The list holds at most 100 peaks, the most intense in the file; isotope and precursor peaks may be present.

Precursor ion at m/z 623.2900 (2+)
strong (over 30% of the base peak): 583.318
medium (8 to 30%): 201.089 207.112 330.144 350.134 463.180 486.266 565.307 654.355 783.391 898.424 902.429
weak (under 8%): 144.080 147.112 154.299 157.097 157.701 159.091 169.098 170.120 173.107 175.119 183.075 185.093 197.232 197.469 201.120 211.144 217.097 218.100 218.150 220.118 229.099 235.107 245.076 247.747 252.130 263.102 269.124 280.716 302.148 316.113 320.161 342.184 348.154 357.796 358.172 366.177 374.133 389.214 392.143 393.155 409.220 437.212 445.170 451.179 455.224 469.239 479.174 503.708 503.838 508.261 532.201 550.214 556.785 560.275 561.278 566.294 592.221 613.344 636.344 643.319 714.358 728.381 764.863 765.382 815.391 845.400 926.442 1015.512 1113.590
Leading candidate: [Acetyl]-ASFDEAPPGNAK
Estimated confidence: 99%
Mods: acetylation on the N-terminus; Backbone bonds with an ion: 9 of 11; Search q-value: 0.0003; Protein's organism: Arabidopsis thaliana; Measured neutral mass: 1244.565 Da; Order not shown by the fragments: A1-S2, G9-N10
Annotation: 147.112 is y1 | 218.150 is y2 | 389.214 is y4 | 486.266 is y5 | 583.318 is y6 | 654.355 is y7 | 783.391 is y8 | 898.424 is y9 | 201.089 is b2 | 348.154 is b3 | 463.180 is b4 | 592.221 is b5 | 201.120 is y2-17 | 469.239 is y5-17 | 566.294 is y6-17 | 765.382 is y8-18 | 183.075 is b2-18 | 330.144 is b3-18 | 445.170 is b4-18 | 320.161 is a3 | 169.098 is internal AP | 207.112 is internal SF-28 | 217.097 is internal SF-18 | 235.107 is internal SF | 245.076 is internal DE | 263.102 is internal FD | 269.124 is internal PGN | 316.113 is internal DEA | 350.134 is internal SFD | 366.177 is internal PPGN | 374.133 is internal FDE-18 | 392.143 is internal FDE | 437.212 is internal PPGNA | 479.174 is internal SFDE
Apparently also in the isolation window: MPISSDLNNPR [z=2] - 175.119 is y1 | 229.099 is b2 | 342.184 is b3 | 613.344 is y5 | 902.429 is y8 | 1015.512 is y9

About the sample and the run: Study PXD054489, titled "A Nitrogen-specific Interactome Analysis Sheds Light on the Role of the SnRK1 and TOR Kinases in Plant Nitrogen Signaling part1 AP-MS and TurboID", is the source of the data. In terms of species, the sample is from Arabidopsis thaliana. Recorded for this sample: strain: PSB-D cell culture; material: cell suspension culture cells. Digest: trypsin. MS used: Q Exactive.